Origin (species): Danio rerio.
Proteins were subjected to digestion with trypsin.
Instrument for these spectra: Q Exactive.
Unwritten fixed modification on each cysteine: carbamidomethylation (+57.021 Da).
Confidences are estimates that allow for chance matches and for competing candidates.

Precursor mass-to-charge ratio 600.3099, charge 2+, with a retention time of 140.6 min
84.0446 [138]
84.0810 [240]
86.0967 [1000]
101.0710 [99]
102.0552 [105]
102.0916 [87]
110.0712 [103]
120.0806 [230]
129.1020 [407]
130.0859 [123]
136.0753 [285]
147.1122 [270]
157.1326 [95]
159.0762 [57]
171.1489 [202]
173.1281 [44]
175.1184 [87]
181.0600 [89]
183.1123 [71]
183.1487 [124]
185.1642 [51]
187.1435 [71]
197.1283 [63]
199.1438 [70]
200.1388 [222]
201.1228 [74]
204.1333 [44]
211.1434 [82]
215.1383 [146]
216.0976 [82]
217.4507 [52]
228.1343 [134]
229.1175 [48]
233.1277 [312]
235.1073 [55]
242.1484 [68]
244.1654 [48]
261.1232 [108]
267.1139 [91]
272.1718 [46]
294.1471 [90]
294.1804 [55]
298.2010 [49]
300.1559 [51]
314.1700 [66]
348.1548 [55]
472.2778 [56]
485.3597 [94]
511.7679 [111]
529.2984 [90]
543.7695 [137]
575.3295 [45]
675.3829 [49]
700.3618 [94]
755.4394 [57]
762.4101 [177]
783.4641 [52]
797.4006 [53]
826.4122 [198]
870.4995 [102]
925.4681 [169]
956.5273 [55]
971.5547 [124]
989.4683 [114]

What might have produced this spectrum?
IPYSGQFLM[Oxidation]K (prob. 99%)

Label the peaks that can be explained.
84.0446 = immonium Q-NH3, 84.0810 = immonium K-NH3, 86.0967 = immonium L/I, 101.0710 = immonium Q, 120.0806 = immonium F, 129.1020 = y1-H2O, 130.0859 = y1-NH3, 136.0753 = immonium Y, 147.1122 = y1, 183.1487 = a2, 211.1434 = b2, 294.1471 = y2, 348.1548 = int PYS, 511.7679 = y9-CH4SO 2+, 543.7695 = y9 2+, 675.3829 = y6-CH4SO, 762.4101 = y7-CH4SO, 826.4122 = y7, 925.4681 = y8-CH4SO, 989.4683 = y8

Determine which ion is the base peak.
The ion observed at m/z 86.0967 is immonium L/I. It represents the immonium ion of leucine or isoleucine.

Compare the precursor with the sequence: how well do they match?
We calculate m/z 600.3101, so the error is -0.3 ppm.